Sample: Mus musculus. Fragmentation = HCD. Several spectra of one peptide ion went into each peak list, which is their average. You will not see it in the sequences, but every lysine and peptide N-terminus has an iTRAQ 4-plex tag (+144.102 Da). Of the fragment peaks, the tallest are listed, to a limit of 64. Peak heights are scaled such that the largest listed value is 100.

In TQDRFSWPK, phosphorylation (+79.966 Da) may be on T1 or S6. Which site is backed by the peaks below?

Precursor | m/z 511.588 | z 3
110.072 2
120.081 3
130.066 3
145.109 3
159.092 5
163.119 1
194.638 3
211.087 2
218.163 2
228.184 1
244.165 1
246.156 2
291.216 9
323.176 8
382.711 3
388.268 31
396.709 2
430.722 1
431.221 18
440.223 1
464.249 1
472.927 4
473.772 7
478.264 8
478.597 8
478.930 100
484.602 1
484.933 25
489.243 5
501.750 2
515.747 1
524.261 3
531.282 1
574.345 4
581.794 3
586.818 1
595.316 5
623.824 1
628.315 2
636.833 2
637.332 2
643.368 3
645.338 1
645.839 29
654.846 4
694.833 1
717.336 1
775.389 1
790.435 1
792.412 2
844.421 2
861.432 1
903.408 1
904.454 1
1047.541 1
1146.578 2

S6 bears the modification, and the peptide is TQDRFS[Phospho]WPK. The observation of b1 at 246.156, b4²⁺ at 323.176 and b3 at 489.243 is consistent with S6 and inconsistent with T1.

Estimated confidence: firm
Marked peaks:
120.081 immonium F
145.109 intact tag
159.092 immonium W
194.638 y2²⁺
218.163 a1
246.156 b1
291.216 y1
323.176 b4²⁺
388.268 y2
396.709 b5²⁺
431.221 b6-H3PO4²⁺
473.772 y6-H3PO4²⁺
478.930 precursor-H3PO4³⁺
489.243 b3
524.261 b7-H3PO4²⁺
531.282 y7-H3PO4²⁺
574.345 y3
595.316 y8-H3PO4²⁺
628.315 b4-NH3
643.368 y4-H3PO4
645.338 b4
775.389 b5-NH3
790.435 y5-H3PO4
792.412 b5
861.432 b6-H3PO4